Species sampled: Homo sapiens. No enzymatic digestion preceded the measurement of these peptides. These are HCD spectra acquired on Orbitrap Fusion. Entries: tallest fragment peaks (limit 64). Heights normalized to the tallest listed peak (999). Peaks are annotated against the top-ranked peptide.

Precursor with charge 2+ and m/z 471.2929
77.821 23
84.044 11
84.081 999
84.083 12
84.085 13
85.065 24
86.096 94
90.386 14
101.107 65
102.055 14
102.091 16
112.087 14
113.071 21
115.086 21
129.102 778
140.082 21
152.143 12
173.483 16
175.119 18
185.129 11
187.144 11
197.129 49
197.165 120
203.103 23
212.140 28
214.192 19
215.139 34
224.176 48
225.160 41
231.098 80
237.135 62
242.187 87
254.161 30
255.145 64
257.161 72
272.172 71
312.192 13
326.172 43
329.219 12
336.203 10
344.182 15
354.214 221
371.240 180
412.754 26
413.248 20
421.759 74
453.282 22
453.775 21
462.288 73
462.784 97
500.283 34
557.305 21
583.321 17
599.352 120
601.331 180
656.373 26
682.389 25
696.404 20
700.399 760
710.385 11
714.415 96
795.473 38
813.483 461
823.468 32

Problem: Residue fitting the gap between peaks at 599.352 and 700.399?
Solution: The step is 101.047; threonine (T) has residue mass 101.048 and matches it.

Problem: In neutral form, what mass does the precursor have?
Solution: 940.571 Da, from (m/z − 1.00728) × 2.

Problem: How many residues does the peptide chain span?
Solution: Number of residues: 8.

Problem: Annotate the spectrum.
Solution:
| m/z | ion |
|---|---|
| 371.240 | y3 +PRV |
| 599.352 | y5 +EV |
| 700.399 | y6 +T |
| 813.483 | y7 +L |
| 242.187 | b2 +KL |
| 412.754 | b7++ |
| 257.161 | y2-NH3 |
| 354.214 | y3-NH3 |
| 453.282 | y4-NH3 |
| 682.389 | y6-H2O |
| 795.473 | y7-H2O |
| 224.176 | b2-H2O |
| 225.160 | b2-NH3 |
| 101.107 | a1 |
| 214.192 | a2 |
| 462.288 | precursor-H2O++ |
| 462.784 | precursor-NH3++ |
| 187.144 | internal-LT-CO |
| 197.129 | internal-VP |
| 203.103 | internal-TE-CO |
| 215.139 | internal-LT |
| 231.098 | internal-TE |
| 254.161 | internal-PR |
| 326.172 | internal-EVP |
| 344.182 | internal-LTE |
| 84.044 | E-H2O immonium |
| 84.081 | K-NH3 immonium |
| 86.096 | L/I immonium |
| 102.055 | E immonium |
| 112.087 | R-NH3 immonium |

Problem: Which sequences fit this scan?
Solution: KLTEVPRV (prob. 99%)

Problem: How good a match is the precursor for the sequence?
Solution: Calculation gives m/z 471.2926, hence an error of +0.7 ppm.

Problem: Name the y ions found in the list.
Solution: y3, y5, y6 and y7.

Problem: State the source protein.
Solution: Sororin (CDCA5, Q96FF9), residues 187 to 194.

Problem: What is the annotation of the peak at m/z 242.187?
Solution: The peak at m/z 242.187 is the ion b2, which here means the first 2 residues (KL), charge 1+.